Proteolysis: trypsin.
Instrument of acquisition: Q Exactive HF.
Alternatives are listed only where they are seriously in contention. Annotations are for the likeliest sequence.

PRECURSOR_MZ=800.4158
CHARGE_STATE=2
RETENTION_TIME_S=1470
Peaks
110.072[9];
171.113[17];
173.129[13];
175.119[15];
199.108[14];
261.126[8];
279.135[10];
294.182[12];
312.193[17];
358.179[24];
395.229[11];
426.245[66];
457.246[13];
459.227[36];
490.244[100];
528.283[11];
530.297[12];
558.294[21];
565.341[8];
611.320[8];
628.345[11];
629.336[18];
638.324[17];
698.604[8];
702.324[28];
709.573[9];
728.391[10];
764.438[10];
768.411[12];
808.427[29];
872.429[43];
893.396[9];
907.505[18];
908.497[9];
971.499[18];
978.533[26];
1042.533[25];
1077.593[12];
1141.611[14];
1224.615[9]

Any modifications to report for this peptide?
Yes. To be listed: oxidation on M4 and oxidation on M14.

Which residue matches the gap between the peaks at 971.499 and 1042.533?
A residue mass of 71.037, that of alanine (A), matches the observed gap of 71.034.

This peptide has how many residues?
15 residues in total.

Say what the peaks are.
y1 +R: 175.119
y4 +PAM[+15.9949]: 490.244
y6 +PD: 702.324
y8 +GL: 872.429
y9 +V: 971.499
y10 +A: 1042.533
y11 +V: 1141.611
b2 +TP: 199.108
b3 +L: 312.193
b4 +M[+15.9949]: 459.227
b5 +V: 558.294
b6 +A: 629.336
y4-CH4SO: 426.245
y6-CH4SO: 638.324
y8-CH4SO: 808.427
y9-CH4SO: 907.505
y10-CH4SO: 978.533
b3-H2O: 294.182
b4-CH4SO: 395.229
b6-H2O: 611.320
a2: 171.113
a5: 530.297
precursor-CH4SO++: 768.411
int LM[+15.9949]: 261.126
int PLM[+15.9949]: 358.179
int PLM[+15.9949]V: 457.246
int PLM[+15.9949]VA: 528.283

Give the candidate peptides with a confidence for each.
TPLM[+15.9949]VAVGLPDPAM[+15.9949]R
Est. probability: 99%
Close rivals: none close

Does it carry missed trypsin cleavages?
No missed cleavages.